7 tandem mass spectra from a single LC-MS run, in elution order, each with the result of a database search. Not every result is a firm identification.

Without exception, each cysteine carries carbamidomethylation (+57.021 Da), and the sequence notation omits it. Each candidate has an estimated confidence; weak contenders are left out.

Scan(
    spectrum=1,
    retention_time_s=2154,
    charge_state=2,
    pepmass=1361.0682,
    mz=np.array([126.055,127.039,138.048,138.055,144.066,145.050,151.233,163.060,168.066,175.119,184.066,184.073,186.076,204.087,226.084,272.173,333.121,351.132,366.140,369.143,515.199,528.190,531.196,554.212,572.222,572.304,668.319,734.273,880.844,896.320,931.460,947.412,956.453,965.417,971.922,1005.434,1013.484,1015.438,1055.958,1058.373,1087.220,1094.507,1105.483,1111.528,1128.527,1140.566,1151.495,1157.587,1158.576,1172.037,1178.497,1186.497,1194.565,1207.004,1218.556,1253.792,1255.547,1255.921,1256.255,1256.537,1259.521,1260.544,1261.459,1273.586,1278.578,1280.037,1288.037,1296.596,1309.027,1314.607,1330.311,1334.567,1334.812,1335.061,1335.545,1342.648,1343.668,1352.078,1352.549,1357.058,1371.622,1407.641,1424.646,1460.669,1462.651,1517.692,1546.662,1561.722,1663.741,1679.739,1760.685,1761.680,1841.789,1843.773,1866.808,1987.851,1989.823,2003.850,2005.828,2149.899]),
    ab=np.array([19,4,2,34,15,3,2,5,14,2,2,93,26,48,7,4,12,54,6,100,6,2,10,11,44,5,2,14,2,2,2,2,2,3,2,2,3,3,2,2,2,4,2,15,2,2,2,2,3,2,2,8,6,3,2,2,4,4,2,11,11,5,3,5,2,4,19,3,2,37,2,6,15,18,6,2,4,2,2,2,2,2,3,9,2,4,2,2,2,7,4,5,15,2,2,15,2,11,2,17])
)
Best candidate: ESDGPSESGDNTSESTQGPASEPAQEK (0.60)
Precursor neutral mass: 2720.122 Da
Fragment matches:
572.30 y5
956.45 y9
1013.48 y10
1186.50 y24-H2O++
1288.04 y26-NH3++
1058.37 b11-NH3
1352.08 prec-H2O++
1352.55 prec-NH3++

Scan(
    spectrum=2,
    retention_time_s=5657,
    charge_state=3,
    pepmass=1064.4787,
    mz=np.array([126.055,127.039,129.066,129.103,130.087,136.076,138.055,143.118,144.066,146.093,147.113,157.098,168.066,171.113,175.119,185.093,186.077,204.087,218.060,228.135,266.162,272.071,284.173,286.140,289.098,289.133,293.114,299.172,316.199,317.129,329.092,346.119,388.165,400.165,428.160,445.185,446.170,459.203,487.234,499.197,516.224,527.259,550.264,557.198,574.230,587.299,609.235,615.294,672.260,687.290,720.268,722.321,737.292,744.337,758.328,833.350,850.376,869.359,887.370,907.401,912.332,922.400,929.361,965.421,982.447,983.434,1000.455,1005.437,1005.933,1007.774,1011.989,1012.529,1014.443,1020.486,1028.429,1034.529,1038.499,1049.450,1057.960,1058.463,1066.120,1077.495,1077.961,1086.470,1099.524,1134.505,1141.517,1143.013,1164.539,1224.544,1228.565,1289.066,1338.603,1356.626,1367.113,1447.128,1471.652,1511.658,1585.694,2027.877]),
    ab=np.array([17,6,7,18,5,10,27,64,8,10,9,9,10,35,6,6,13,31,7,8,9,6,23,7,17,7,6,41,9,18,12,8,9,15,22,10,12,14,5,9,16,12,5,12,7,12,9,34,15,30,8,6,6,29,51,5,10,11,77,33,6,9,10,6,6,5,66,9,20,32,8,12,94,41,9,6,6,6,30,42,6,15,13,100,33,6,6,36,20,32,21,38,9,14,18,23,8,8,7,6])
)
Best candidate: AVQCGVEYIGSPSGSNNDQEVIEACNEHK (0.99)
Calculated mass: 3190.3932 Da
Source protein: Bifunctional purine biosynthesis protein ATIC (A0A8R2HNV9)
Precursor neutral mass: 3190.414 Da
Fragment matches:
147.11 y1
284.17 y2
527.26 y4
687.29 y5
758.33 y6
887.37 y7
1000.46 y8
1099.52 y9
550.26 y9++
1228.57 y10
1356.63 y11
1471.65 y12
1585.69 y13
850.38 y14++
922.40 y16++
2027.88 y18
1014.44 y18++
1057.96 y19++
1086.47 y20++
1143.01 y21++
1224.54 y22++
1289.07 y23++
1338.60 y24++
1367.11 y25++
1447.13 y26++
1007.77 y27+++
171.11 b2
299.17 b3
459.20 b4
516.22 b5
615.29 b6
744.34 b7
907.40 b8
1020.49 b9
1164.54 b11
129.10 y1-H2O
130.09 y1-NH3
266.16 y2-H2O
869.36 y7-H2O
982.45 y8-H2O
983.43 y8-NH3
1005.44 y18-H2O++
1005.93 y18-NH3++
1049.45 y19-NH3++
1077.96 y20-NH3++
1134.51 y21-NH3++
499.20 b5-NH3
143.12 a2
587.30 a6
1058.46 prec-H2O+++
157.10 int(GV)
185.09 int(SP)
218.06 int(CG)
228.14 int(VQ)
286.14 int(GVE)
289.10 int(QC)
293.11 int(EY)
317.13 int(CGV)
346.12 int(QCG)
388.17 int(VQC)
445.19 int(VQCG)
446.17 int(CGVE)
136.08 Imm-Y

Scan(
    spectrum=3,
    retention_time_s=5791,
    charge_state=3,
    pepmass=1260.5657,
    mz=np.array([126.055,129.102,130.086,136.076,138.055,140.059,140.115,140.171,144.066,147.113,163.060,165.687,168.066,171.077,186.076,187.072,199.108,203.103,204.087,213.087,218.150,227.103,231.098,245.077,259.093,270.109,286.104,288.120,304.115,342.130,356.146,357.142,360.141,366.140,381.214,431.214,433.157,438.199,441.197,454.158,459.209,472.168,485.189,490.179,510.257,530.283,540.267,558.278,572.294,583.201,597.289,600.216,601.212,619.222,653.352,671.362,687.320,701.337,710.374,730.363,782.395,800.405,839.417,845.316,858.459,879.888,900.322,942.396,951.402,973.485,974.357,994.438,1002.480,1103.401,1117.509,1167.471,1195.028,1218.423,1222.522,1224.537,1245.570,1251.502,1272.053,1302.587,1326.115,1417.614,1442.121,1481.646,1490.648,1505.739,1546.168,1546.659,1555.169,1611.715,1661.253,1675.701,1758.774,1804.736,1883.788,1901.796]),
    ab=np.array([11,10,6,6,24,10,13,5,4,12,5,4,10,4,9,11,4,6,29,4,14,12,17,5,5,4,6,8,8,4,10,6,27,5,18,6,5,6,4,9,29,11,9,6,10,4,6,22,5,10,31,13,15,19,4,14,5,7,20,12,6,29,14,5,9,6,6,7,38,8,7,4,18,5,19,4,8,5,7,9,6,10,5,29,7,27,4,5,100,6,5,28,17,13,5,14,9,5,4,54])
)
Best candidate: TEEVVIEPPENPETQEEAPQDDSGADDKPEEEVK (0.90)
Calculated mass: 3778.6705 Da
Source protein: Hypoxia up-regulated protein 1 (101746297, A0A1L6UW57)
Precursor neutral mass: 3778.675 Da
Fragment matches:
147.11 y1
730.36 y6
858.46 y7
973.49 y8
1758.77 y16
879.89 y16++
1272.05 y23++
1442.12 y26++
1490.65 y27++
1555.17 y28++
1611.72 y29++
1661.25 y30++
231.10 b2
360.14 b3
459.21 b4
558.28 b5
671.36 b6
800.41 b7
129.10 y1-H2O
130.09 y1-NH3
1481.65 y27-H2O++
1546.17 y28-H2O++
1546.66 y28-NH3++
213.09 b2-H2O
342.13 b3-H2O
441.20 b4-H2O
540.27 b5-H2O
653.35 b6-H2O
782.40 b7-H2O
203.10 a2
431.21 a4
530.28 a5
356.15 int(PEE)
438.20 int(PPEN)
485.19 int(PEEE)

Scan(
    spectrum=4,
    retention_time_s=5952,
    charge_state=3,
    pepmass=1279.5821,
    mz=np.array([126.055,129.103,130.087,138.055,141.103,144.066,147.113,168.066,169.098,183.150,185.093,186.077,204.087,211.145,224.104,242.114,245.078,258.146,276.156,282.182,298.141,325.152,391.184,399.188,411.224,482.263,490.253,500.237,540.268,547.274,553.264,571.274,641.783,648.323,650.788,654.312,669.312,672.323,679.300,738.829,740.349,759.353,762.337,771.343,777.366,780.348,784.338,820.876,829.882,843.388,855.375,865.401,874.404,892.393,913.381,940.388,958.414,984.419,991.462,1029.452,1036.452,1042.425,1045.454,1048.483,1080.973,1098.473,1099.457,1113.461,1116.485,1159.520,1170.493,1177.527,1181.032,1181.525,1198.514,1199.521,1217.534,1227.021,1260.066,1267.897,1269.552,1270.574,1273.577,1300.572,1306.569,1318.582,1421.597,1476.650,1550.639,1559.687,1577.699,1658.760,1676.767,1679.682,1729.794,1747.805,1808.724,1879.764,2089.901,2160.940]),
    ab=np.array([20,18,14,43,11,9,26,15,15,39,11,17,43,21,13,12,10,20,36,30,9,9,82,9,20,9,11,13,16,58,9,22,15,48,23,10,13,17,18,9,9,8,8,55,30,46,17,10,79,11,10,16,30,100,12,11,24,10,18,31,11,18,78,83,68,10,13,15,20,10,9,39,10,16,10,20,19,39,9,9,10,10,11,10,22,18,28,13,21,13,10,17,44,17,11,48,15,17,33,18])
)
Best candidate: APETTATGNDASTTGTTVAPIAEEEDEEGVDETGVDEK (0.99)
Calculated mass: 3835.6767 Da
Source protein: Nascent polypeptide associated complex protein alpha subunit (732899, Q1HQ81)
Precursor neutral mass: 3835.724 Da
Fragment matches:
147.11 y1
276.16 y2
391.18 y3
490.25 y4
547.27 y5
648.32 y6
777.37 y7
892.39 y8
991.46 y9
1048.48 y10
1177.53 y11
1306.57 y12
1421.60 y13
1550.64 y14
1679.68 y15
1808.72 y16
1879.76 y17
940.39 y17++
2089.90 y19
1045.45 y19++
2160.94 y20
1080.97 y20++
1181.03 y22++
1260.07 y24++
169.10 b2
298.14 b3
399.19 b4
500.24 b5
571.27 b6
672.32 b7
843.39 b9
958.41 b10
1029.45 b11
1116.49 b12
1217.53 b13
1318.58 b14
1476.65 b16
1577.70 b17
1676.77 b18
1747.81 b19
129.10 y1-H2O
130.09 y1-NH3
258.15 y2-H2O
759.35 y7-H2O
1159.52 y11-H2O
1036.45 y19-H2O++
553.26 b6-H2O
654.31 b7-H2O
1098.47 b12-H2O
1099.46 b12-NH3
1199.52 b13-H2O
1300.57 b14-H2O
1559.69 b17-H2O
1658.76 b18-H2O
1729.79 b19-H2O
141.10 a2
1273.58 prec-H2O+++
183.15 int(PI-CO)
211.15 int(PI)
245.08 int(ED)
282.18 int(API)
411.22 int(PIAE)
540.27 int(PIAEE)
669.31 int(PIAEEE)
1181.53 y22++ isotope

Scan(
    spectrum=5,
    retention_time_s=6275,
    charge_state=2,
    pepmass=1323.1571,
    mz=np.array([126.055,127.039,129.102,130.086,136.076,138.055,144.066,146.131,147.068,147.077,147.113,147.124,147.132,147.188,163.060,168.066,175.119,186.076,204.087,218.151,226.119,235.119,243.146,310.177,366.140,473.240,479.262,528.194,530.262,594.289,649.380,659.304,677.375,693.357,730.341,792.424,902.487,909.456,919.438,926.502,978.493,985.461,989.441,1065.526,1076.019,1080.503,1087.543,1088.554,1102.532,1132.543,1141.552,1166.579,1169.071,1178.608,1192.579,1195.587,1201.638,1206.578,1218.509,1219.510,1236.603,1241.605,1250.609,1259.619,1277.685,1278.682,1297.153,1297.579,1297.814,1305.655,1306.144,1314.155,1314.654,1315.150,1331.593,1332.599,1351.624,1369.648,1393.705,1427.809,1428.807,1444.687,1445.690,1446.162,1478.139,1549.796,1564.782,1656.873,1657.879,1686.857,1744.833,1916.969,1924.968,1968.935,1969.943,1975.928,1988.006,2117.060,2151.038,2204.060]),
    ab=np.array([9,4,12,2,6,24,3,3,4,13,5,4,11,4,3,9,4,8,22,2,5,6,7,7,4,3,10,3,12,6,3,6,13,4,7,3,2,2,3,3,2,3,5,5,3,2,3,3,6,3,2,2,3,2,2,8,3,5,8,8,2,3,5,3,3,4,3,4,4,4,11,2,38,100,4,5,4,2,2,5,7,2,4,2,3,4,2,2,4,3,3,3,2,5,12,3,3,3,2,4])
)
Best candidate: VTNKPHPQGEIIIGGDCVAEGYYK (0.99)
Calculated mass: 2644.2955 Da
Precursor neutral mass: 2644.300 Da
Fragment matches:
147.11 y1
310.18 y2
473.24 y3
530.26 y4
659.30 y5
730.34 y6
989.44 y8
1218.51 y11
1331.59 y12
1444.69 y13
1968.94 y18
677.38 b6
902.49 b8
1088.55 b10
1201.64 b11
1427.81 b13
1656.87 b16
129.10 y1-H2O
130.09 y1-NH3
649.38 a6
1314.16 prec-H2O++
1314.65 prec-NH3++
136.08 Imm-Y
1219.51 y11 isotope
1315.15 prec-NH3++ isotope
1332.60 y12 isotope
1428.81 b13 isotope
1445.69 y13 isotope
1657.88 b16 isotope

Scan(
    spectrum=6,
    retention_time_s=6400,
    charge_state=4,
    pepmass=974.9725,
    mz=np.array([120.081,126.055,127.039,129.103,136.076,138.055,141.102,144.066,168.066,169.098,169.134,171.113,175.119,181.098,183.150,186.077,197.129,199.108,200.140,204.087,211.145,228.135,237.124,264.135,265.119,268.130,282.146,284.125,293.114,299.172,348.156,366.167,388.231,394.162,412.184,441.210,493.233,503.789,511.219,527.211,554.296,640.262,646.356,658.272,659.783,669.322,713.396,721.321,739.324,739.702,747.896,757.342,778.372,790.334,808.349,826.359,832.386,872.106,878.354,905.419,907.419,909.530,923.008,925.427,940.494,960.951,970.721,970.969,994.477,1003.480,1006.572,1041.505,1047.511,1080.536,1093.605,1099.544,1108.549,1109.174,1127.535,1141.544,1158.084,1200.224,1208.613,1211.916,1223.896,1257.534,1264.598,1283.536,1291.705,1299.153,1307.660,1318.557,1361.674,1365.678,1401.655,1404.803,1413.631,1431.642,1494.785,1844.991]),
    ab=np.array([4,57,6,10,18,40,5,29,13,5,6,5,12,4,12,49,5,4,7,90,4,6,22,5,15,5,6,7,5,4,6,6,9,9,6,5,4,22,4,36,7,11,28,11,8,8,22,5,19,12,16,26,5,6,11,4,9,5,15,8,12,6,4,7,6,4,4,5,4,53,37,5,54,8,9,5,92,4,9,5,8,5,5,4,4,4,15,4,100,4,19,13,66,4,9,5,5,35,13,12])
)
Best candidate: TYTYEVPADQDPTTVPIPVAAEHHHSYVSSTDNVR (0.99)
Calculated mass: 3895.8289 Da
Precursor neutral mass: 3895.861 Da
Fragment matches:
175.12 y1
388.23 y3
778.37 y7
1127.54 y10
1264.60 y11
1401.66 y12
905.42 y16++
1003.48 y18++
669.32 y18+++
1108.55 y20++
1158.08 y21++
1208.61 y22++
1307.66 y24++
872.11 y24+++
1047.51 y29+++
1080.54 y30+++
265.12 b2
366.17 b3
658.27 b5
757.34 b6
925.43 b8
1283.54 b11
994.48 y18-H2O++
1099.54 y20-H2O++
1299.15 y24-NH3++
348.16 b3-H2O
511.22 b4-H2O
640.26 b5-H2O
907.42 b8-H2O
237.12 a2
284.13 int(PAD)
394.16 int(TYE)
412.18 int(HHH)
493.23 int(TYEV)
527.21 int(PADQD)
136.08 Imm-Y

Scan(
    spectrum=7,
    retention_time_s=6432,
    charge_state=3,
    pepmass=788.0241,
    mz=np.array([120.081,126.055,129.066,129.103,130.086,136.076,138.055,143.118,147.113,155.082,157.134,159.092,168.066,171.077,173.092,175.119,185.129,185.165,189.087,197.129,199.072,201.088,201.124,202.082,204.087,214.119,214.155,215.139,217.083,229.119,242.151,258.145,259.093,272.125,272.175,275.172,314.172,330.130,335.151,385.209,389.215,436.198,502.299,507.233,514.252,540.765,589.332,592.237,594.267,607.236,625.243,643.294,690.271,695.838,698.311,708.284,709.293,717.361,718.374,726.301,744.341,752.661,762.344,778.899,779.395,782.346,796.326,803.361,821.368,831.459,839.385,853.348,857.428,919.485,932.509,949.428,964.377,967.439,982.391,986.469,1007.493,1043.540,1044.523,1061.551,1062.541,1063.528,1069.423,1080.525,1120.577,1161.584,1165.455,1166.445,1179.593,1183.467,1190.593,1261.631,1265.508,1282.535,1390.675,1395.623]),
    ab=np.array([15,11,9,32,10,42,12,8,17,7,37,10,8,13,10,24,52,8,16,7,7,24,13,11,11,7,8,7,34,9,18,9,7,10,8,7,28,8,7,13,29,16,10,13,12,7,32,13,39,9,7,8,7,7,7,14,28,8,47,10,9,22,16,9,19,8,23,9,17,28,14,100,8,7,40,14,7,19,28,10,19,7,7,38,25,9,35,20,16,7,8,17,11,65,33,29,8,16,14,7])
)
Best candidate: TDTGSYTIQLVNSEGSDSATCR (0.99)
Calculated mass: 2361.0390 Da
Precursor neutral mass: 2361.050 Da
Fragment matches:
175.12 y1
335.15 y2
436.20 y3
507.23 y4
594.27 y5
709.29 y6
796.33 y7
853.35 y8
982.39 y9
1069.42 y10
1183.47 y11
592.24 y11++
1282.54 y12
1395.62 y13
698.31 y13++
762.34 y14++
217.08 b2
625.24 b6
726.30 b7
839.39 b8
967.44 b9
1080.53 b10
1179.59 b11
964.38 y9-H2O
1165.46 y11-H2O
1166.45 y11-NH3
1265.51 y12-NH3
199.07 b2-H2O
607.24 b6-H2O
708.28 b7-H2O
821.37 b8-H2O
949.43 b9-H2O
1161.58 b11-H2O
189.09 a2
782.35 prec-NH3+++
155.08 int(AT-H2O)
173.09 int(AT)
197.13 int(TI-H2O)
202.08 int(NS)
214.12 int(VN)
214.16 int(IQ-CO)
215.14 int(TI)
242.15 int(IQ)
136.08 Imm-Y
Looks chimeric with: LAEAEETIESLNQK, 2+, precursor 787.91. Ions: y1 147.11, b2 185.13, y2 275.17, b3 314.17, b4 385.21, y3 389.22, y4 502.30, b5 514.25, y5 589.33, b6 643.29, y6 718.37, b7 744.34, y7 831.46, b8 857.43, y8 932.51, b9 986.47, y9 1061.55, y10 1190.59, y11 1261.63, y12 1390.68

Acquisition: The sample was prepared from Bombyx mori. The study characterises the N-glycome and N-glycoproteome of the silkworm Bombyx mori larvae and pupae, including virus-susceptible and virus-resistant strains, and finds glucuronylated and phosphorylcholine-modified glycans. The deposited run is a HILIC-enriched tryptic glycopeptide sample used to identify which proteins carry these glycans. Conditions of this sample: extract: HILIC glycopeptide enrichment, trypsin in-solution digest. Peptides were generated by digestion with trypsin. Spectra were recorded on Q Exactive HF using HCD fragmentation.